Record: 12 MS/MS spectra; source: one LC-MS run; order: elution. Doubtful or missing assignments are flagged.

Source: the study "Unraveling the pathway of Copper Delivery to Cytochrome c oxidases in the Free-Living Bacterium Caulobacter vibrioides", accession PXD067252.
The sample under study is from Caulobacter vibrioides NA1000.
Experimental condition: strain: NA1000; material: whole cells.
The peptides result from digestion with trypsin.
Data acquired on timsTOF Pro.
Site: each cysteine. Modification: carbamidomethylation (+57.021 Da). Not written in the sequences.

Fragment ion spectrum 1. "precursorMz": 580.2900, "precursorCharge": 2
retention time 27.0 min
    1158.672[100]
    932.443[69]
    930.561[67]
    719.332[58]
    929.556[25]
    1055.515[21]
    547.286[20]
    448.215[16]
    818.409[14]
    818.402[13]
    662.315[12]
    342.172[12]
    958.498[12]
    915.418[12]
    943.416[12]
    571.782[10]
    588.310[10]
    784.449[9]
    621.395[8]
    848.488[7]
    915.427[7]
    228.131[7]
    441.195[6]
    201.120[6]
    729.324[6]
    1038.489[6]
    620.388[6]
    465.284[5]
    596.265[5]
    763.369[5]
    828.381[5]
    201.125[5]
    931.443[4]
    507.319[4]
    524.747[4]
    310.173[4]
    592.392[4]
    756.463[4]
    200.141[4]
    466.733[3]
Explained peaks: 200.141 a2 | 228.131 b2 | 342.172 b3 | 448.215 y4 | 466.733 y9^2 | 547.286 y5 | 571.782 p-NH3^2 | 596.265 b6-NH3 | 662.315 y6 | 719.332 y7 | 818.402 y8 | 915.418 y9-NH3 | 932.443 y9
Candidates, best first:
- NLNVGDVTGDR | almost certain
Modifications: none | Chemical formula: C46H78N16O19 | Error: +2.2 ppm | Taxon: Caulobacter vibrioides

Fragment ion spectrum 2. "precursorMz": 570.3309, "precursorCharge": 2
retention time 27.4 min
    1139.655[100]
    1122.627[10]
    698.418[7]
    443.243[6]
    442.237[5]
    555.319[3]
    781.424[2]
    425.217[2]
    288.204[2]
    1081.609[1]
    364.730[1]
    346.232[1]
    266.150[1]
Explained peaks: 288.204 y2 | 425.217 b4-NH3 | 442.237 b4 | 555.319 b5 | 698.418 y6 | 781.424 b7 | 1139.655 p
Candidates, best first:
- RVADLPEAIR | highly likely
Modifications: none | Chemical formula: C49H86N16O15 | Error: +1.2 ppm | Taxon: Caulobacter vibrioides

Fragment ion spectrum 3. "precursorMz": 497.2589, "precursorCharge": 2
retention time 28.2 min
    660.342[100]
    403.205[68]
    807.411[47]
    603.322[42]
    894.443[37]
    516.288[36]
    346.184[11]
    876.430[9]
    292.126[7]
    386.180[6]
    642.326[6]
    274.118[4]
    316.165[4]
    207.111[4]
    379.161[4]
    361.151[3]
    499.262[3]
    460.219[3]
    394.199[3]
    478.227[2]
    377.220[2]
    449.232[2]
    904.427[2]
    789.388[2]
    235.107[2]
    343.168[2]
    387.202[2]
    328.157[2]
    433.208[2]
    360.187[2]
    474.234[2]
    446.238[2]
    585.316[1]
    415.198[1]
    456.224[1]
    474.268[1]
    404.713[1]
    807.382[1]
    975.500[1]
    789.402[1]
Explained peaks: 207.111 int SF-CO | 235.107 int SF | 316.165 b3-H2O | 346.184 y4 | 379.161 int SFGS | 386.180 y5-NH3 | 403.205 y5 | 460.219 b5-H2O | 478.227 b5 | 499.262 y6-NH3 | 516.288 y6 | 585.316 y7-H2O | 603.322 y7 | 642.326 y8-H2O | 660.342 y8 | 789.402 y9-H2O | 807.411 y9 | 876.430 y10-H2O | 894.443 y10
Candidates, best first:
- VSFGSIGGGGR | almost certain
Modifications: none | Chemical formula: C42H68N14O14 | Error: -0.7 ppm | Taxon: Caulobacter vibrioides

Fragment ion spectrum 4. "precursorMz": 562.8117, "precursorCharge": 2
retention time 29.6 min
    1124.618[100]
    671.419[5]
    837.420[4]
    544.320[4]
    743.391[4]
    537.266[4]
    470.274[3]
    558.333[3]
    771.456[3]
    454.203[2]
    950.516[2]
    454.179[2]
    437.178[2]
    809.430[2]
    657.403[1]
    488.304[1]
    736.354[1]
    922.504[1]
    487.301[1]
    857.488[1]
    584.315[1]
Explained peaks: 437.178 b4-NH3 | 454.203 b4 | 558.333 y5 | 671.419 y6 | 809.430 a8 | 837.420 b8 | 857.488 y8 | 922.504 a9 | 950.516 b9 | 1124.618 p
Candidates, best first:
- [Gln->pyro-Glu]-QRADLQAALR | highly likely
Modifications: cyclisation to pyroglutamate on the N-terminus | Chemical formula: C47H81N17O15 | Error: -0.9 ppm | Taxon: Caulobacter vibrioides

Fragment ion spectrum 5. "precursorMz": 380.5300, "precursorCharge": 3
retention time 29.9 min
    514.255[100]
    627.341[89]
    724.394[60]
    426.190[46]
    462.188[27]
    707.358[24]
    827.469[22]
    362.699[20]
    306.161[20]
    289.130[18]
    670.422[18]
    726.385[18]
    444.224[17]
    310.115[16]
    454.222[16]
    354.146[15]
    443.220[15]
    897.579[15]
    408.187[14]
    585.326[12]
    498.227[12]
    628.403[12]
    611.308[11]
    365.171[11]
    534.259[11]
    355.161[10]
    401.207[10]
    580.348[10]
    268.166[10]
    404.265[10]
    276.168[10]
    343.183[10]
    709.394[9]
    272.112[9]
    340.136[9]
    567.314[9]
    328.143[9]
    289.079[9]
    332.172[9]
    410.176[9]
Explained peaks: 289.130 y2-NH3 | 306.161 y2 | 362.699 y6^2 | 426.190 y3-NH3 | 443.220 y3 | 514.255 y4 | 627.341 y5 | 707.358 y6-NH3 | 724.394 y6
Candidates, best first:
- WQTPLAHMR | almost certain
Modifications: none | Chemical formula: C51H78N16O12S | Error: -2.1 ppm | Taxon: Caulobacter vibrioides

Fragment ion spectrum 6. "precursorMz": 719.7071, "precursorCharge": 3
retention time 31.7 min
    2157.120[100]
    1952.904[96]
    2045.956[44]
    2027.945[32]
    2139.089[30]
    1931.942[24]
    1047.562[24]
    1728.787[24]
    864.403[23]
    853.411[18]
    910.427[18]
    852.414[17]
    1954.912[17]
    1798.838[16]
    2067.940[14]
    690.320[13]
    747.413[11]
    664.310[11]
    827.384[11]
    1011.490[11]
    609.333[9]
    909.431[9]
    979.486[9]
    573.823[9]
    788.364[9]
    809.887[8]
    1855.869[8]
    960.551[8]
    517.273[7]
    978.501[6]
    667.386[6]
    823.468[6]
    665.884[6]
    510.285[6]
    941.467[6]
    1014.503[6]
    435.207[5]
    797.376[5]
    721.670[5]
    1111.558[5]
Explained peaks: 573.823 b11^2 | 609.333 b12^2 | 664.310 y7 | 665.884 b13^2 | 747.413 b14^2 | 823.468 b8 | 827.384 y8 | 979.486 y19^2 | 1011.490 y10 | 1047.562 b10 | 2157.120 p
Candidates, best first:
- KALNIPADHSVALYSGNMAGK | highly likely
Modifications: none | Chemical formula: C94H153N27O29S | Error: -2.5 ppm | Taxon: Caulobacter vibrioides

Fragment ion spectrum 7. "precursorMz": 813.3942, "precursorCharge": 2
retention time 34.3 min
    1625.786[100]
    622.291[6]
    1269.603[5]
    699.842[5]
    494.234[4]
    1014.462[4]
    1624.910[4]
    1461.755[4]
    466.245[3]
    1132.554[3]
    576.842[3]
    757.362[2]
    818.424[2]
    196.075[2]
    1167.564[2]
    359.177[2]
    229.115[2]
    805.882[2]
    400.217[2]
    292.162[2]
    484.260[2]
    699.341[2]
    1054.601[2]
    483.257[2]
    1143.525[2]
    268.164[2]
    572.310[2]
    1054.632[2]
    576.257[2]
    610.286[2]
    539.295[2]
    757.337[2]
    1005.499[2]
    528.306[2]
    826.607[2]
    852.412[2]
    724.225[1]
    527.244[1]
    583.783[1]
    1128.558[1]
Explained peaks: 229.115 b2 | 494.234 b5 | 622.291 b7 | 699.341 y13^2 | 818.424 y7 | 1132.554 y10 | 1269.603 y11
Candidates, best first:
- VEGAHGAWSWAVEAR | highly likely
Modifications: none | Chemical formula: C73H104N22O21 | Error: -0.5 ppm | Taxon: Caulobacter vibrioides

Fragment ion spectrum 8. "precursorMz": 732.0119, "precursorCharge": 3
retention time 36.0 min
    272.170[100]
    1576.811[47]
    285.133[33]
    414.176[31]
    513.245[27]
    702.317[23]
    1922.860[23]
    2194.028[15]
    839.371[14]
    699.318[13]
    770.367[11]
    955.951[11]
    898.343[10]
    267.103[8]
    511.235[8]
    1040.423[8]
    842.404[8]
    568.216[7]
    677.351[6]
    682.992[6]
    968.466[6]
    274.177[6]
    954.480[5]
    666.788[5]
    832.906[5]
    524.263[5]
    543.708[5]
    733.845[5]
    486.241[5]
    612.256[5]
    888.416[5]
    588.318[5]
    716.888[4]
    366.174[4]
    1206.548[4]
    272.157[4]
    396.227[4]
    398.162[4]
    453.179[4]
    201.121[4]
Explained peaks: 272.170 y2 | 285.133 b2 | 366.174 int HEV | 414.176 b3 | 513.245 b4 | 612.256 y12-NH3^2 | 682.992 y19^3 | 699.318 b5 | 702.317 y7 | 770.367 b6 | 839.371 y8 | 954.480 b8 | 1922.860 b18 | 2194.028 p
Candidates, best first:
- FHEVWALAAGSWHGSGNDPR | highly likely
Modifications: none | Chemical formula: C99H136N30O28 | Error: -0.1 ppm | Taxon: Caulobacter vibrioides

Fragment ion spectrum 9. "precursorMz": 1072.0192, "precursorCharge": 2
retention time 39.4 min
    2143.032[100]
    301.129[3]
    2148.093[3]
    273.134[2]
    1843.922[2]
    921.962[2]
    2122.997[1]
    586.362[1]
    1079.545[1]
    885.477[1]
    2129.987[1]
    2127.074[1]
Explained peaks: 273.134 a2 | 301.129 b2 | 586.362 y6 | 885.477 y9 | 921.962 y18^2 | 2143.032 p
Candidates, best first:
- HYPMGDDLMVVSPDVGGVVR | about even

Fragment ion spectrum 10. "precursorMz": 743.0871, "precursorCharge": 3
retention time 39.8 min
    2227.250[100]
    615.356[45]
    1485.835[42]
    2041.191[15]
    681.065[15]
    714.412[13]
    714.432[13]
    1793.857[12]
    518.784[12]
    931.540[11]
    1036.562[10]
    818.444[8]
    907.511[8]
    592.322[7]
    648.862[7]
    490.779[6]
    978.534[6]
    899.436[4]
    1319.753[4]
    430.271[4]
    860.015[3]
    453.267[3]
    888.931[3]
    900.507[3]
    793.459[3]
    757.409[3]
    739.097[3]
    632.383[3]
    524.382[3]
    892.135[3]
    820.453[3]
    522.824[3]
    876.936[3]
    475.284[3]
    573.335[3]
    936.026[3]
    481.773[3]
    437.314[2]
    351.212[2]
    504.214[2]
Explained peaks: 351.212 int PRP | 430.271 y4 | 437.314 int PLLL | 518.784 y11^2 | 522.824 b10^2 | 592.322 y12^2 | 615.356 y6 | 648.862 y13^2 | 681.065 y20^3 | 714.432 y7 | 757.409 b15^2 | 818.444 b8 | 931.540 b9 | 1036.562 y11 | 1319.753 b13 | 2041.191 y20 | 2227.250 p
Candidates, best first:
- ADAPRPPLLLFGAGHVGQAIAR | highly likely
Modifications: none | Chemical formula: C101H163N31O26 | Error: +0.4 ppm | Taxon: Caulobacter vibrioides

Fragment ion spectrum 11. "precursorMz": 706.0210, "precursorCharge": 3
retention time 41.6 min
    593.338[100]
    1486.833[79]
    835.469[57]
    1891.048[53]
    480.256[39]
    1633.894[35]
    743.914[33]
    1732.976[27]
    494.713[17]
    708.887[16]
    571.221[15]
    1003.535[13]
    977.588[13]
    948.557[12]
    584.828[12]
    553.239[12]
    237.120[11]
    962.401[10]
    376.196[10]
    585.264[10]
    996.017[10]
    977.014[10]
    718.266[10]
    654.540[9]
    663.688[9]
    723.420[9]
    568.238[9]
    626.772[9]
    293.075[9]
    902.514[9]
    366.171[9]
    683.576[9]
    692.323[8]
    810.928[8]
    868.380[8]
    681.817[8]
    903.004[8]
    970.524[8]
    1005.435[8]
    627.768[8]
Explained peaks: 376.196 y3-NH3 | 480.256 y4 | 494.713 b8-NH3^2 | 593.338 y5 | 835.469 y7 | 948.557 y8 | 1005.435 b8
Candidates, best first:
- FQNNRDETYLEIISFAR | highly likely
Modifications: none | Chemical formula: C94H142N26O30 | Error: +1.3 ppm | Taxon: Caulobacter vibrioides

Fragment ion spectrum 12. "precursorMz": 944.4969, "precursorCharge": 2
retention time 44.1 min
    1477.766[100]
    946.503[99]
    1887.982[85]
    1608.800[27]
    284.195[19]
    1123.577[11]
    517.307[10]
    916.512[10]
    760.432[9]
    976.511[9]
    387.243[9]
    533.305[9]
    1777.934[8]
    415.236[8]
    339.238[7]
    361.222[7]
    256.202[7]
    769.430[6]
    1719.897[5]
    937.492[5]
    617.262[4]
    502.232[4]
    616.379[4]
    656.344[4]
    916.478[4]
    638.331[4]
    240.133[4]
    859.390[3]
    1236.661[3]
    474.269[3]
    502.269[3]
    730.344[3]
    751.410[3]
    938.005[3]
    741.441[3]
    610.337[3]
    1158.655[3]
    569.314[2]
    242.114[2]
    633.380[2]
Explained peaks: 240.133 b3 | 502.232 b5 | 533.305 y5 | 617.262 b6 | 730.344 b7 | 751.410 y14^2 | 859.390 b8 | 916.512 y9 | 1158.655 y11 | 1719.897 y16 | 1887.982 p
Candidates, best first:
- PAAFDDIEIGQVVSLGTR | highly likely
Modifications: none | Chemical formula: C83H134N22O28 | Error: +2.9 ppm | Taxon: Caulobacter vibrioides